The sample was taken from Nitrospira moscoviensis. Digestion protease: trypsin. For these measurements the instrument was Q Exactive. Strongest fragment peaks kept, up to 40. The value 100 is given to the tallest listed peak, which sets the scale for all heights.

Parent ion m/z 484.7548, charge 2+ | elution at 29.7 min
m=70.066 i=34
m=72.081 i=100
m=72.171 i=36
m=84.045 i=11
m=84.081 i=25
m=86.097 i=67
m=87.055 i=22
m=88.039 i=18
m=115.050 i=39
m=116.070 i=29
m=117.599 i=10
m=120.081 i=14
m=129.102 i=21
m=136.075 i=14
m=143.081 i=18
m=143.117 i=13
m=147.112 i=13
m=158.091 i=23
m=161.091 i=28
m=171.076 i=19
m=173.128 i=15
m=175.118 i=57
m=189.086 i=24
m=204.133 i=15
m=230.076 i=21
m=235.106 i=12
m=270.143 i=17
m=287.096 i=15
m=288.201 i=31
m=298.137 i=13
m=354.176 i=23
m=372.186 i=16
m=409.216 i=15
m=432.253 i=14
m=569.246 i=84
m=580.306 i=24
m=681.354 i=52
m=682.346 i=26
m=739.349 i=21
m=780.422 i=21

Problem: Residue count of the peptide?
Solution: It contains 8 residues.

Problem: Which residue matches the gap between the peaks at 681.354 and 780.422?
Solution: The step is 99.068; valine (V) has residue mass 99.068 and matches it.

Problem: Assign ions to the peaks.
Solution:
175.12: y1
288.20: y2
580.31: y4
681.35: y5
780.42: y6
189.09: b2
158.09: y1-NH3
171.08: b2-H2O
270.14: b3-H2O
161.09: a2
72.08: Imm-V
84.05: Imm-E-H2O
86.10: Imm-L/I
136.08: Imm-Y

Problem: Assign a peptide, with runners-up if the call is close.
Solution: STVTYELR (confidence 99%)

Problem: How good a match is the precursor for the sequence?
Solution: -2.5 ppm, based on a calculated m/z of 484.7560.

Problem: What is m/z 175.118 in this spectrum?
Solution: The peak at m/z 175.118 is the ion y1, which here means the last residue (R), charge 1+.

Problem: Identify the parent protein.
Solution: General secretion pathway protein C (NITMOv2_2104, A0A0K2GC34), residues 290 to 297.